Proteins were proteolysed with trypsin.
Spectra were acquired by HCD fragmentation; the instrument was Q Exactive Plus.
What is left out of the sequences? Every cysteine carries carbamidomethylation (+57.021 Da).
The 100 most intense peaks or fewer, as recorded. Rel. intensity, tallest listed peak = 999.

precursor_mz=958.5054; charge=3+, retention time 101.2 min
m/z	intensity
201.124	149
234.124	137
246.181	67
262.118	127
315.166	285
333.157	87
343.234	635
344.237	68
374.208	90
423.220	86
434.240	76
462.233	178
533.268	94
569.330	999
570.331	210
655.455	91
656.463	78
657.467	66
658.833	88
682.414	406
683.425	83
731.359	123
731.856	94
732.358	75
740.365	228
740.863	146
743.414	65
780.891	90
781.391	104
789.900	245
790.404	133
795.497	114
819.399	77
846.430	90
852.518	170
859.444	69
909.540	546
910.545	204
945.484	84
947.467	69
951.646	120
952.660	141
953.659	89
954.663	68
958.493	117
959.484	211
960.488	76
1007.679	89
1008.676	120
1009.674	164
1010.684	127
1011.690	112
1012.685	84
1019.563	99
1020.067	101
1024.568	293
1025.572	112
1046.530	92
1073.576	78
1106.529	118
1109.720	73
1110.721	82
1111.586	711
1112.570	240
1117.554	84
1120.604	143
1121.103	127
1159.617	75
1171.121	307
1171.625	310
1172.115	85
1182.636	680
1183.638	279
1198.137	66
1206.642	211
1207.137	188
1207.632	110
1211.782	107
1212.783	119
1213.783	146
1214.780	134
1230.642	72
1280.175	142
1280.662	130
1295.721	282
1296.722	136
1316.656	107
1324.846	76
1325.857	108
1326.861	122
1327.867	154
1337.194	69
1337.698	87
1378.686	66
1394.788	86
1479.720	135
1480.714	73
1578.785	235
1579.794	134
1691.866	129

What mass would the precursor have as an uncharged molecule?
That works out to 2872.494 Da: (m/z − 1.00728) × 3.

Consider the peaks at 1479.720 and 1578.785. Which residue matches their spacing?
The gap is 99.065, which matches valine (V), residue mass 99.068.

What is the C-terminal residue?
The residue is lysine (K).

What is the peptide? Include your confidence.
1. SLNFATSDNRPLYVIASDGGLLPEPVK (prob. 99%)

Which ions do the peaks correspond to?
201.12 (b2); 234.12 (internal NF-CO); 246.18 (y2); 262.12 (internal NF); 315.17 (b3); 333.16 (internal NFA); 343.23 (y3); 344.24 (y3 13C); 374.21 (internal PLY); 423.22 (internal PEPV); 434.24 (a4); 462.23 (b4); 533.27 (b5); 569.33 (y5); 570.33 (y5 13C); 658.83 (b12++); 682.41 (y6); 731.36 (b13-H2O++); 731.86 (b13-H2O++ 13C); 732.36 (b13-H2O++ 13C2); 740.37 (b13++); 740.86 (b13++ 13C); 780.89 (b14-H2O++); 781.39 (b14-NH3++); 789.90 (b14++); 790.40 (b14++ 13C); 795.50 (y7); 852.52 (y8); 909.54 (y9); 910.55 (y9 13C); 1019.56 (y19++); 1020.07 (y19++ 13C); 1024.57 (y10); 1025.57 (y10 13C); 1106.53 (b10); 1120.60 (y21++); 1121.10 (y21++ 13C); 1171.12 (y22++); 1171.63 (y22++ 13C); 1182.64 (y12); 1183.64 (y12 13C); 1198.14 (y23-NH3++); 1206.64 (y23++); 1207.14 (y23++ 13C); 1207.63 (y23++ 13C2); 1280.18 (y24++); 1295.72 (y13); 1296.72 (y13 13C); 1316.66 (b12); 1337.19 (y25++); 1337.70 (y25++ 13C); 1394.79 (y14); 1479.72 (b13); 1480.71 (b13 13C); 1578.79 (b14); 1579.79 (b14 13C); 1691.87 (b15)

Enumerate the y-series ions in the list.
y2, y3, y5, y6, y7, y8, y9, y10, y12, y13, y14, y19, y21, y22, y23, y24 and y25.

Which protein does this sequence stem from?
Multicopper oxidase CueO (cueO, Q8X947), residues 243 to 269.

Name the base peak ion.
It is y5 at m/z 569.330: the last 5 residues (PEPVK), charge 1+.